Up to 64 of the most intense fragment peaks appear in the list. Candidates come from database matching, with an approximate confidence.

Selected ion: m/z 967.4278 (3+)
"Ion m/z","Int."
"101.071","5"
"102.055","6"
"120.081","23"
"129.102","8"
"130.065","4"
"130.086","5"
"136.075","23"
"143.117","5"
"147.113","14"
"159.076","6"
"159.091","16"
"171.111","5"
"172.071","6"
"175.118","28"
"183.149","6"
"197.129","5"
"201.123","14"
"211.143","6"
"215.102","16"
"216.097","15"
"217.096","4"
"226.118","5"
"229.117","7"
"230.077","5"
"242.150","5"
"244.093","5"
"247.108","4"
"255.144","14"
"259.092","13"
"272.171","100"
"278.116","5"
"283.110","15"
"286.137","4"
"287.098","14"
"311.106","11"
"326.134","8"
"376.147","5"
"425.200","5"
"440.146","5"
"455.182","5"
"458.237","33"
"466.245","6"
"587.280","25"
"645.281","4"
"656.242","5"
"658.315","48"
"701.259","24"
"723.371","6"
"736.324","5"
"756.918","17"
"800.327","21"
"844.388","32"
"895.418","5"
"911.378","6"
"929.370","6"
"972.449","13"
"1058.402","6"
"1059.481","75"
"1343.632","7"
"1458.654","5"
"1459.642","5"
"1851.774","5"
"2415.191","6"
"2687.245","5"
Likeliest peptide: M(+15.99)YENFVEEVDAVDNGISQWAEGEPR (0.99)
PTMs: oxidation on M1
Theoretical neutral mass: 2899.2607 Da
Error: +0.3 ppm
Source protein: MYG1 exonuclease (MYG1, Q9HB07)
Protein's organism: Homo sapiens
Order not shown by the fragments: M1-Y2, N4-F5, V9-V12, N14-I16, G22-E23
What each peak is:
- immonium Q, 101.071
- immonium E, 102.055
- immonium F, 120.081
- immonium Y, 136.075
- internal-AV-CO, 143.117
- immonium W, 159.091
- internal-AV, 171.111
- internal-NG, 172.071
- y1, 175.118
- internal-IS, 201.123
- internal-VD, 215.102
- internal-SQ, 216.097
- internal-VE, 229.117
- internal-DN, 230.077
- internal-EN, 244.093
- b2-CH4SO, 247.108
- y2-NH3, 255.144
- internal-EE, 259.092
- y2, 272.171
- a2, 283.110
- internal-VDA, 286.137
- internal-DNG, 287.098
- b2, 311.106
- b3-CH4SO, 376.147
- b3, 440.146
- y4, 458.237
- y5, 587.280
- y6, 658.315
- b5, 701.259
- b6-CH4SO, 736.324
- b6, 800.327
- y7, 844.388
- b7, 929.370
- y8, 972.449
- b8, 1058.402
- y9, 1059.481
- y12, 1343.632
- y13, 1458.654

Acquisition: The origin of the sample is Homo sapiens. Sample conditions: strain: SW480; material: colon carcinoma cells; treatment: KP1537; extract: cytoplasmic fraction; method: shotgun LC-MS/MS, Q Exactive. The digesting enzyme was trypsin. The spectra were recorded with HCD fragmentation.